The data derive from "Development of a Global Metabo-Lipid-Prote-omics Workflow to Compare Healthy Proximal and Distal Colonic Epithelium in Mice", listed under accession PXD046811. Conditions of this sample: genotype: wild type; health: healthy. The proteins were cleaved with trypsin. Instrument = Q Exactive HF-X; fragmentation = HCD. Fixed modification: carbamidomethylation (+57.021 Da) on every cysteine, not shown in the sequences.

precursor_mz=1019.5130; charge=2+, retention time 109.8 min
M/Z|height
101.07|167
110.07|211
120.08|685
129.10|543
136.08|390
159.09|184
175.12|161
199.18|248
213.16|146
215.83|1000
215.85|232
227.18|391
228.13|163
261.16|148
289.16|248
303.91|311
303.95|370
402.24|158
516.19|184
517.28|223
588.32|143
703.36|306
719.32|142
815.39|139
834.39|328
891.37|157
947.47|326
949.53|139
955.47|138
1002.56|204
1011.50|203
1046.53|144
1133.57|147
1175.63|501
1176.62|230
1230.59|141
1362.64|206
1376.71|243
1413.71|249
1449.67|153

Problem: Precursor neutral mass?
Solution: Applying (m/z − 1.00728) × 2 yields 2037.011 Da.

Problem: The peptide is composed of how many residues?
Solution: Peptide length = 19 residues.

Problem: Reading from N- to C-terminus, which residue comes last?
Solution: R, arginine.

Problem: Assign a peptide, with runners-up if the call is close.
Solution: LLFSGASDNSVIMWDIGGR - 99%

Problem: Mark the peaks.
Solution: 175.12 -> y1 +R | 289.16 -> y3 +GG | 402.24 -> y4 +I | 517.28 -> y5 +D | 703.36 -> y6 +W | 834.39 -> y7 +M | 947.47 -> y8 +I | 1046.53 -> y9 +V | 1133.57 -> y10 +S | 1362.64 -> y12 +DN | 1449.67 -> y13 +S | 227.18 -> b2 +LL | 1230.59 -> y11-NH3 | 199.18 -> a2 | 228.13 -> internal-IGG | 120.08 -> imm. F | 159.09 -> imm. W

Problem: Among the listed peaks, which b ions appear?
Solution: b2.

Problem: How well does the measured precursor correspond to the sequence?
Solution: Theory gives m/z 1019.5068; the error is then +6.1 ppm.

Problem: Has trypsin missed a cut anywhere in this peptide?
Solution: No, none.